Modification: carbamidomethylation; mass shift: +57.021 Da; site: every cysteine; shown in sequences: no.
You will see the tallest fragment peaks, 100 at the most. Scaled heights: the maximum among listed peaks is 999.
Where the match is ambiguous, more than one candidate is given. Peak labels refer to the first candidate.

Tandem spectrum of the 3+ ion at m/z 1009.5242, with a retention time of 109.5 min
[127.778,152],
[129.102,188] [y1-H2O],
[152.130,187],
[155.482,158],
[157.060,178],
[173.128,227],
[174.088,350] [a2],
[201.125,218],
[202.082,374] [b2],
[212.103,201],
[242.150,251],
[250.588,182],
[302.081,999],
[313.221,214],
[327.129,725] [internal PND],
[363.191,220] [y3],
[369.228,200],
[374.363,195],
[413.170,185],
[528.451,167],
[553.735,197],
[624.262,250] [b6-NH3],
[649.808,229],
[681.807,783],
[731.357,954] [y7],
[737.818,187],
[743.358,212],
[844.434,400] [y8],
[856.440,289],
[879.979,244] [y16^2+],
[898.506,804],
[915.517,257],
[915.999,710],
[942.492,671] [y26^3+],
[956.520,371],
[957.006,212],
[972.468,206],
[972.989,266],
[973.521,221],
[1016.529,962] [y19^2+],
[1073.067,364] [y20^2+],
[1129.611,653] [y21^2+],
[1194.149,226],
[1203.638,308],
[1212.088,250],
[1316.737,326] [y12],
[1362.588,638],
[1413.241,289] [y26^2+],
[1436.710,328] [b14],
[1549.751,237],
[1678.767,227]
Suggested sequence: NSPNDLQLLSDAPAHHLFVLLGPVDESK, 90%
Bonds covered: 10 of 27 | Order taken from the database: N1-S2, P3-Q7, S10-A12, P13-A14, L17-L20, G22-D25, E26-K28

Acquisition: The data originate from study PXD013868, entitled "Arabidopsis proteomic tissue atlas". The origin of the sample is Arabidopsis thaliana. Experimental condition: strain: Columbia-0; genotype: wild type. Protein cleavage by trypsin. Setup: Q Exactive HF, HCD.